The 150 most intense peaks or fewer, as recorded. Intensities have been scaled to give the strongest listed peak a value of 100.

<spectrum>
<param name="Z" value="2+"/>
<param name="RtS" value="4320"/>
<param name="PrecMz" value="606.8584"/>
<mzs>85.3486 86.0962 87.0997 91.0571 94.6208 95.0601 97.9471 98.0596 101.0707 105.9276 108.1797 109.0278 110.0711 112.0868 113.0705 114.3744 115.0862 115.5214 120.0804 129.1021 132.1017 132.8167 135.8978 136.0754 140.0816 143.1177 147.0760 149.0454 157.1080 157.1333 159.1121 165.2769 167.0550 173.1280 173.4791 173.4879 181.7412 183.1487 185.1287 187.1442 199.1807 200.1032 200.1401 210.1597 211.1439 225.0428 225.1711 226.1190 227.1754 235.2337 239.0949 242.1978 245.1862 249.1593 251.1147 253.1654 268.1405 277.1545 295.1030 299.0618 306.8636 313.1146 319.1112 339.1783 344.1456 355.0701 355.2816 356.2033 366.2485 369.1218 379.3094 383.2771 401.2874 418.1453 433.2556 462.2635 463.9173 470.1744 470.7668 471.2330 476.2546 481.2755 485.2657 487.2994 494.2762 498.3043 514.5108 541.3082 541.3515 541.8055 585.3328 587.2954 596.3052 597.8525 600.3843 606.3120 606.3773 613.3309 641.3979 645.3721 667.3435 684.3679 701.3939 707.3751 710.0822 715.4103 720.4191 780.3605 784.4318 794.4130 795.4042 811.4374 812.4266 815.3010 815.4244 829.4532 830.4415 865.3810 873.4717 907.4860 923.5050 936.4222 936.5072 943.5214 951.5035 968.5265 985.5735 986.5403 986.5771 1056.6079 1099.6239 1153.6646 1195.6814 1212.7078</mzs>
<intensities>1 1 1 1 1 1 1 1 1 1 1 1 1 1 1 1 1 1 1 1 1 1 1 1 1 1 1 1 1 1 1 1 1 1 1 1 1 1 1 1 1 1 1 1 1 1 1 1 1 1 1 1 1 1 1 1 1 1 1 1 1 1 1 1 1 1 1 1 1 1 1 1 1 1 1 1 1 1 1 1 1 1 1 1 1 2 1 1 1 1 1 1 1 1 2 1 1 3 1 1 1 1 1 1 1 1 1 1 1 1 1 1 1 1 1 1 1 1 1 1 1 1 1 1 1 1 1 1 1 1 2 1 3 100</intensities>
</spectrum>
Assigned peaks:
y1	132.10
y2	245.19
y3	401.29
y5	600.38
y6	715.41
y7	830.44
y8	943.52
y9	1056.61
b3	383.28
b4	498.30
b5	613.33
b6	684.37
b7	812.43
b8	968.53
b9++	541.31
y2-H2O	227.18
b2-NH3	253.17
b3-NH3	366.25
b4-NH3	481.28
b5-NH3	596.31
b6-NH3	667.34
b7-H2O	794.41
b7-NH3	795.40
b8-NH3	951.50
b8-NH3++	476.25
a2	242.20
a3	355.28
a5	585.33
a7	784.43
precursor-H2O++	597.85
precursor	1212.71
immonium L/I	86.10
immonium Q	101.07
immonium R-NH3	112.09
immonium L/I 13C	87.10
Peptide: RLLDDAQRLL (confidence 0.90)
Formula: C52H93N17O16
Precursor mass error: +3.0 ppm
Intensity explained: 82%
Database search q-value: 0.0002
Precursor neutral mass: 1211.702 Da
Order not shown by the fragments: none

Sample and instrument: The sample is from Homo sapiens. No protease was used to prepare these peptides. Instrument for these spectra: Orbitrap Fusion.